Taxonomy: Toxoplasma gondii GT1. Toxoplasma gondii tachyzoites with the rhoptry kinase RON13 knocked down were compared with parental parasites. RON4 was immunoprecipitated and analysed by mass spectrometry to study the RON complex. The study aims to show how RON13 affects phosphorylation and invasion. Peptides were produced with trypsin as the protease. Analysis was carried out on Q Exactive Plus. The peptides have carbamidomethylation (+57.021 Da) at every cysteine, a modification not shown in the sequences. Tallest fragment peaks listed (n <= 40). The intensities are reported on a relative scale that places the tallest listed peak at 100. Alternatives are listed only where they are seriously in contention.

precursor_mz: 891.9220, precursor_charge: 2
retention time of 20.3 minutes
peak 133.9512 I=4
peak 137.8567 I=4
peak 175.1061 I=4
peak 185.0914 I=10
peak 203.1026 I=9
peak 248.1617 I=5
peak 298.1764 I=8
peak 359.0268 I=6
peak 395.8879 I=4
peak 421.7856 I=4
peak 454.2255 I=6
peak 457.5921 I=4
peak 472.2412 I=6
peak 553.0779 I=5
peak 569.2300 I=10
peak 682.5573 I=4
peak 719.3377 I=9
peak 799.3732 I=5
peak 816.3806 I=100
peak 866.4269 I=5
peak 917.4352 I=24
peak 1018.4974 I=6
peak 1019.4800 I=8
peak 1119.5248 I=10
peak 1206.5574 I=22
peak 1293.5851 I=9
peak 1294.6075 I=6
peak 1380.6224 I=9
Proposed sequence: TTLSSSSTTTPGGNQDTK
Estimated probability: 0.99
Competing matches: nothing close
Modifications: none | Theoretical neutral mass: 1781.8279 Da | Mass error: +0.9 ppm | Order not fixed by the main ion series: L3-S4, G12-D16, T17-K18
Marked peaks: a2 (175.1061) | b2-H2O (185.0914) | b2 (203.1026) | y2 (248.1617) | b3-H2O (298.1764) | b5-H2O (472.2412) | PGGNQD internal (569.2300) | y7 (719.3377) | y8-NH3 (799.3732) | y8 (816.3806) | b9 (866.4269) | y9 (917.4352) | y10 (1018.4974) | y11 (1119.5248) | y12 (1206.5574) | y13 (1293.5851) | y14 (1380.6224)